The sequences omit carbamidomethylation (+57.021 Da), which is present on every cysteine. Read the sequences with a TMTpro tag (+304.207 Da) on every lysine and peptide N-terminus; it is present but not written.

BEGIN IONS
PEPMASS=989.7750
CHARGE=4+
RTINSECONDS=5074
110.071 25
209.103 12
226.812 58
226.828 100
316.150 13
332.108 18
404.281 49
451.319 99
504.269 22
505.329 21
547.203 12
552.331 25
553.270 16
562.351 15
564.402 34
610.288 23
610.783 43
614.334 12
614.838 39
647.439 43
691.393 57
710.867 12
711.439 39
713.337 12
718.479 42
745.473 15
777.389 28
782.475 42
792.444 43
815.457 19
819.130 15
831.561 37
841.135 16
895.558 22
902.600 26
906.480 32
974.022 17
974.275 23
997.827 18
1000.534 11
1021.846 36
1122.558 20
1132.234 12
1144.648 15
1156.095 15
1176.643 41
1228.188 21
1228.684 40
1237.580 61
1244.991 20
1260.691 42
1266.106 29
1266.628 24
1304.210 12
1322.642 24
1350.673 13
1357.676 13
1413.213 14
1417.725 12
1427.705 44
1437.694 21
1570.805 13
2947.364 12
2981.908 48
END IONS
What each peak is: 110.071 Imm-H, 316.150 int(DLS), 332.108 int(TDD), 404.281 b1, 451.319 y1, 505.329 b2, 552.331 y7²⁺, 562.351 b3, 564.402 y2, 647.439 y3-CH4SO, 691.393 b4, 711.439 y3, 713.337 int(PDAWSR), 718.479 y4-CH4SO, 782.475 y4, 792.444 b5, 831.561 y5-CH4SO, 895.558 y5, 902.600 y6-CH4SO, 906.480 b6, 1122.558 b8, 1237.580 b9, 1350.673 b10, 1437.694 b11
Rank 1: VTGETNTDDLSPAPDAWSRPDIPLHALAM[Oxidation]LK
How sure: 0.99
Modifications: oxidation on M29; Formula: C162[13C]14H281N41[15N]4O55S; Calculated monoisotopic mass: 3955.0646 Da; Neutral mass: 3955.071 Da; Residues whose order the peaks leave open: T7-D8, P12-L24, H25-A26

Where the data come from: Digestion protease: trypsin. Which instrument? Orbitrap Fusion Lumos.